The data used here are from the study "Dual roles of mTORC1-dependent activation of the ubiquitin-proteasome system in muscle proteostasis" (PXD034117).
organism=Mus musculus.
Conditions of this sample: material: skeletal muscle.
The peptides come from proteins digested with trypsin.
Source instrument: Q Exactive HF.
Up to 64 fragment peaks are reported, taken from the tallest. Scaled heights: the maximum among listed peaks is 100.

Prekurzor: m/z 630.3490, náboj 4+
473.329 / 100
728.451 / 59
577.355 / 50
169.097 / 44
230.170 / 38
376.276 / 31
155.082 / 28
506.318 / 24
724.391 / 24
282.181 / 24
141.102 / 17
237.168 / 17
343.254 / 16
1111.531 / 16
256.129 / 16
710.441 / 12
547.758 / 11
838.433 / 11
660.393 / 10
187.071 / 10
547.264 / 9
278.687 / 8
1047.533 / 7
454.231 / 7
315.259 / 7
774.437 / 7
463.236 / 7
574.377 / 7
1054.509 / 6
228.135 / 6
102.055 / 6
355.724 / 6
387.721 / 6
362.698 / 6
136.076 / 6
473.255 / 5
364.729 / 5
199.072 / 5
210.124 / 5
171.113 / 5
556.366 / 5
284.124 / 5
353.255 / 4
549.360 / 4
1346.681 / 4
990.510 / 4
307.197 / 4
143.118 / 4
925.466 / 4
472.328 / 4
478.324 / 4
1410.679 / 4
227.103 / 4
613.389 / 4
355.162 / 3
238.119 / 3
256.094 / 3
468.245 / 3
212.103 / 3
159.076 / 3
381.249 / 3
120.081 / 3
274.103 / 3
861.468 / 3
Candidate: [+229.1629]-IYAM[+15.9949]NSEGLGEPALVPGTPK[+229.1629], 99%
Mods: a TMT 6/10/11-plex tag on the N-terminus, oxidation on M4 and a TMT 6/10/11-plex tag on K20 | Mass error: +4.5 ppm | Share of listed intensity explained: 90% | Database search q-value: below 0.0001 | Protein match: Titin (Ttn, A2ASS6) | Location: 23620-23639 | Observed mass: 2517.367 Da
Explained peaks: 473.329 is y2, 728.451 is y5, 577.355 is b3, 169.097 is internal PA, 230.170 is whole tag, 376.276 is y1, 155.082 is internal PG, 506.318 is b2, 724.391 is b4, 282.181 is internal PAL, 141.102 is internal PA-CO, 237.168 is y2²⁺, 343.254 is b1, 1111.531 is b8, 256.129 is internal PGT, 710.441 is y5-H2O, 838.433 is b5, 660.393 is b4-CH4SO, 187.071 is internal EG, 278.687 is y3-H2O²⁺, 1047.533 is b8-CH4SO, 315.259 is a1, 774.437 is b5-CH4SO, 574.377 is y3, 1054.509 is b7, 228.135 is internal GLG, 102.055 is E immonium, 355.724 is y5-H2O²⁺, 136.076 is Y immonium, 364.729 is y5²⁺, 171.113 is internal GL, 556.366 is y3-H2O, 284.124 is internal GEP, 549.360 is a3, 1346.681 is b11-CH4SO, 990.510 is b7-CH4SO, 307.197 is y4-H2O²⁺, 143.118 is internal GL-CO, 925.466 is b6, 478.324 is a2, 1410.679 is b11, 227.103 is internal EP, 613.389 is y4-H2O, 355.162 is internal GEPA, 238.119 is internal PGT-H2O, 256.094 is internal SEG-H2O, 159.076 is internal GT, 381.249 is internal PALV, 274.103 is internal SEG, 861.468 is b6-CH4SO